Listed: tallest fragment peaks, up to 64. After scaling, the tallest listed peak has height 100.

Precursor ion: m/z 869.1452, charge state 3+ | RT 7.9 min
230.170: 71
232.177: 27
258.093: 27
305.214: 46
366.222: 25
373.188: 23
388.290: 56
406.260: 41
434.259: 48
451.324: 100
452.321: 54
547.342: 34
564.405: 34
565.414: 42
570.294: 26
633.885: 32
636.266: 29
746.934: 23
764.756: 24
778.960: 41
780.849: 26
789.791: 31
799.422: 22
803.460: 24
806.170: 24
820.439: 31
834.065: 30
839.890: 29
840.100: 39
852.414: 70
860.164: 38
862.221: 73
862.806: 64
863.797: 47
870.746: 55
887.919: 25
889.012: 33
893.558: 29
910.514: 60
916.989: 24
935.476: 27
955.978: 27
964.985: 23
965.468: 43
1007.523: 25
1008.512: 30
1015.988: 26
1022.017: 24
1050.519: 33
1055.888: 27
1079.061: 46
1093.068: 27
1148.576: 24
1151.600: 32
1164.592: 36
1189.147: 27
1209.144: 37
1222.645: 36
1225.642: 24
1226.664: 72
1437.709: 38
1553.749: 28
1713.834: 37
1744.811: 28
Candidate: (tmtpro)-ELQEMDK(tmtpro)DDESLIK(tmtpro) - almost certain, 99%
Mods: a TMTpro tag on the N-terminus, a TMTpro tag on K7 and a TMTpro tag on K14 | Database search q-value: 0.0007 | Protein's organism: Homo sapiens | Precursor neutral mass: 2604.414 Da
Fragment matches: 305.21 (cleaved tag); 406.26 (a1); 434.26 (b1); 451.32 (y1); 547.34 (b2); 564.41 (y2); 799.42 (b8²⁺); 893.56 (y5); 935.48 (b5); 955.98 (b11-H2O²⁺); 964.99 (b11²⁺); 1050.52 (b6)

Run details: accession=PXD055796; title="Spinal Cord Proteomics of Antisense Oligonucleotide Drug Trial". The material is from Homo sapiens. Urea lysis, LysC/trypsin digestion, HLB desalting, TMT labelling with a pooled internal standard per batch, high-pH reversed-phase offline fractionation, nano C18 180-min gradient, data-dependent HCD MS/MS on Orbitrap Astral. Experimental condition: run type: fraction series; material: spinal cord tissue; extract: high-pH reversed-phase peptide fraction; fraction: 60. Proteins were digested with trypsin. Fragment spectra were generated by HCD and measured on Orbitrap Astral.